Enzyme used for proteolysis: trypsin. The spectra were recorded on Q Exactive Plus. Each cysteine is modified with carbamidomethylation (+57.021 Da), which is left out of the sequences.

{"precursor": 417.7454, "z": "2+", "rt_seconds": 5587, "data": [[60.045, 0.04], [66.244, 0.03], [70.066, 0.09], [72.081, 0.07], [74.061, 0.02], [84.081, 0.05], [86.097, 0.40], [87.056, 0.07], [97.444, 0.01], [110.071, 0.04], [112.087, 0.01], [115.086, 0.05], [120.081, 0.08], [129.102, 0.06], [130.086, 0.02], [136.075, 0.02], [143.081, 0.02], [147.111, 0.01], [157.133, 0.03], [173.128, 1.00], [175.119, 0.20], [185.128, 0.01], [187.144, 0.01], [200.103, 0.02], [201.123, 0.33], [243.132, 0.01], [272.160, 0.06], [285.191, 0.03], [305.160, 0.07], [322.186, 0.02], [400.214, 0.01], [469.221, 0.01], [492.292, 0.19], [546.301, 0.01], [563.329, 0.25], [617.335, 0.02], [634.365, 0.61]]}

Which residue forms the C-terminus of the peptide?
Arginine, written R.

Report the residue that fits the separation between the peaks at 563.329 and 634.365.
The spacing comes out at 71.036. That corresponds to alanine (A), residue mass 71.037.

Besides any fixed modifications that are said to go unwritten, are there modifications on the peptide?
No, nothing to report.

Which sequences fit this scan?
- SLAAGLFR [99%]

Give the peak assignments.
173.128	a(2)
634.365	y(6)
86.097	immonium L/I
201.123	b(2)
563.329	y(5)
175.119	y(1)
492.292	y(4)
120.081	immonium F
305.160	y(2)-NH3
272.160	b(3)
115.086	internal AA-CO
60.045	a(1)
157.133	internal LA-CO
143.081	internal AA
322.186	y(2)
617.335	y(6)-NH3
200.103	internal AAG
112.087	immonium R-NH3
400.214	b(5)
185.128	internal LA
546.301	y(5)-NH3